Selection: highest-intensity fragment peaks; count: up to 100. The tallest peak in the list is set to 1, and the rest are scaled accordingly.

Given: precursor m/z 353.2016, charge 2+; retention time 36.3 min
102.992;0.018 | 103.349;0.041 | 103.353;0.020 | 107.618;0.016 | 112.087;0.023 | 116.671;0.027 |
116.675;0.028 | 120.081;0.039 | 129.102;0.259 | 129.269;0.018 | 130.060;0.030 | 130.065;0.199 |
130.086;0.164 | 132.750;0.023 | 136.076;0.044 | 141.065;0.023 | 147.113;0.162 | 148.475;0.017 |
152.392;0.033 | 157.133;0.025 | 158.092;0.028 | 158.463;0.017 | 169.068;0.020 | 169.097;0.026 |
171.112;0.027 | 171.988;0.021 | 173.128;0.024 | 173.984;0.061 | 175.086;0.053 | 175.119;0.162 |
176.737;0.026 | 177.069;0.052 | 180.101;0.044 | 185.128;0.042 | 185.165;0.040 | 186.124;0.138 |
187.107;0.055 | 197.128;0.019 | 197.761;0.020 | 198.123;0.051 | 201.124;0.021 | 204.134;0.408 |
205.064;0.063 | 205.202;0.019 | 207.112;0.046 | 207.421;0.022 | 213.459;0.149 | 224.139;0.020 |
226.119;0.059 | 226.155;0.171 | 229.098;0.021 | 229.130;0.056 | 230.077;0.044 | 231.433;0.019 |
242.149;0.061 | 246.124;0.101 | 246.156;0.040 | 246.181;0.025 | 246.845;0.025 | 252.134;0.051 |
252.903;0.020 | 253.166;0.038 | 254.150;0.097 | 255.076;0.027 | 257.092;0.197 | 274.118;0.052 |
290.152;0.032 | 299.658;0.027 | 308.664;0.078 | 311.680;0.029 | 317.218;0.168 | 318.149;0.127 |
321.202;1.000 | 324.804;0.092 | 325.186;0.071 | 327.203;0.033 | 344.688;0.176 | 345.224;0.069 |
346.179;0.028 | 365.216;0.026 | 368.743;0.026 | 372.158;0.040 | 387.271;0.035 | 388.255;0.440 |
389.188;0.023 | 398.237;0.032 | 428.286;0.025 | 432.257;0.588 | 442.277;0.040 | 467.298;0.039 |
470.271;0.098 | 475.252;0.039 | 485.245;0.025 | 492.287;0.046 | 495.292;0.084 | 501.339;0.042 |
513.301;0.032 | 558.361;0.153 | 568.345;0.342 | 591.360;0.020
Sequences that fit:
1. M[+15.9949]GIALGK (prob. 99%)
Modifications: oxidation on M1
Elemental formula: C30H56N8O9S
Mass error: -0.6 ppm
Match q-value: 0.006
Peak identities: 129.102 y1-18 | 130.086 y1-17 | 141.065 b2-64 | 147.113 y1 | 177.069 a2 | 186.124 y2-18 | 187.107 y2-17 | 204.134 y2 | 205.064 b2 | 242.149 internal-GIA | 254.150 b3-64 | 290.152 a3 | 317.218 y3 | 318.149 b3 | 321.202 precursor-64^2 | 325.186 b4-64 | 344.688 precursor-17^2 | 388.255 y4 | 389.188 b4 | 495.292 b6-64 | 501.339 y5 | 558.361 y6

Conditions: The digest was prepared with trypsin. The data come from Q Exactive HF.